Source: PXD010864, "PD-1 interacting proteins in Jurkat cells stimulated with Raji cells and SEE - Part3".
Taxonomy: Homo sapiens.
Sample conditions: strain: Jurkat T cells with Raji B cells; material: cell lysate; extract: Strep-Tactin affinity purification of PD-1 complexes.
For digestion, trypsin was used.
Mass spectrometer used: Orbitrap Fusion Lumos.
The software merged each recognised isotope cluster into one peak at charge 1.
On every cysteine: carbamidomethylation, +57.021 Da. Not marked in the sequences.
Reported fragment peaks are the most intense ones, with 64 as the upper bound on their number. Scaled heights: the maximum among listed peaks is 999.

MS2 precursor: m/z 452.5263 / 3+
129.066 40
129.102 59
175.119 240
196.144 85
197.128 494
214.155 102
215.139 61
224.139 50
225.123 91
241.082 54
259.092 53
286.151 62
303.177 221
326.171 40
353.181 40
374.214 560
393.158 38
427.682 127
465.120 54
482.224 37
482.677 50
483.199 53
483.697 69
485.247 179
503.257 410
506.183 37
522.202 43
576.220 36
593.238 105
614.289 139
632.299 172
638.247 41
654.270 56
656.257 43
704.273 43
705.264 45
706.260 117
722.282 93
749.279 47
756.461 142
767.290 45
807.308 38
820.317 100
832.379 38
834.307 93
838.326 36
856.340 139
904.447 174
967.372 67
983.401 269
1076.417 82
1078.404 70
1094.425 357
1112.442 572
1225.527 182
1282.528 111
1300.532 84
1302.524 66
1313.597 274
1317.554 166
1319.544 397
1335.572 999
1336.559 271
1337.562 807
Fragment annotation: {"175.119": "y1", "303.177": "y2", "374.214": "y3", "503.257": "y4", "656.257": "y5", "393.158": "y6++", "856.340": "y7", "286.151": "y2-NH3", "485.247": "y4-H2O", "638.247": "y5-H2O", "767.290": "y6-H2O", "838.326": "y7-H2O", "967.372": "y8-H2O", "224.139": "b2-H2O", "225.123": "b2-NH3", "353.181": "b3-H2O", "482.224": "b4-H2O", "214.155": "a2"}
Candidate: QLEEAEEEAQR with an aluminium ion in place of three protons (+23.958 Da); the site is not settled
Estimated confidence: 0.90
Could also be: nothing close
Protein match: Myosin-9 (MYH9, P35579)
Position in protein: 1878-1888
Taxon: Homo sapiens
Neutral mass: 1354.557 Da